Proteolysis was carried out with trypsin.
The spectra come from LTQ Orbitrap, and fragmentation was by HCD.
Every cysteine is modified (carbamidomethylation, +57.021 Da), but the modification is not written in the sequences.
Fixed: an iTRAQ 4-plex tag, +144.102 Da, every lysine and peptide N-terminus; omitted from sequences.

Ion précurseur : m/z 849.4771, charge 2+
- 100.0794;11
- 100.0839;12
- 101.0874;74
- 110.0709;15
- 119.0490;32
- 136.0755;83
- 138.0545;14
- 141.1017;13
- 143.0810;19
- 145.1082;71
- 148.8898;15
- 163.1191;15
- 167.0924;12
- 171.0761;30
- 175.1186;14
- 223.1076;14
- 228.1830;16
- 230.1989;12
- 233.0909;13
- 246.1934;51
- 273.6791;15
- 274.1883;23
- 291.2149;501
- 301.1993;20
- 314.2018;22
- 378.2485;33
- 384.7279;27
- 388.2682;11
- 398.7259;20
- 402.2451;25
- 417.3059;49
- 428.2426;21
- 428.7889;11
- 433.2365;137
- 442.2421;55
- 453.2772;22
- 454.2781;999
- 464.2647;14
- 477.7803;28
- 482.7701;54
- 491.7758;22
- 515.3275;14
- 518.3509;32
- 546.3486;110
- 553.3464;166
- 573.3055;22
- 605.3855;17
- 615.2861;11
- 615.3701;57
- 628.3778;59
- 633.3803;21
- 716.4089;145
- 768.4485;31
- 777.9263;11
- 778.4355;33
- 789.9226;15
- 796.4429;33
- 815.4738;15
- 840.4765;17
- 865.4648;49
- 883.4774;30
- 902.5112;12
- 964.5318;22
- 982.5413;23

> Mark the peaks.
291.21 → y1 +K
454.28 → y2 +Y
553.35 → y3 +V
716.41 → y4 +Y
815.47 → y5 +V
902.51 → y6 +S
417.31 → b1 +K
546.35 → b2 +E
633.38 → b3 +S
796.44 → b4 +Y
883.48 → b5 +S
442.24 → b5++
982.54 → b6 +V
491.78 → b6++
573.31 → b7++ +Y
274.19 → y1-NH3
615.37 → b3-H2O
778.44 → b4-H2O
865.46 → b5-H2O
433.24 → b5-H2O++
964.53 → b6-H2O
482.77 → b6-H2O++
518.35 → a2
605.39 → a3
768.45 → a4
840.48 → precursor-H2O++
136.08 → Y immonium
145.11 → intact tag

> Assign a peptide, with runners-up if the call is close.
KESYSVYVYK
Probability: 99%

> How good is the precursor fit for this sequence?
Error in ppm: -0.3 (calculated m/z 849.4773).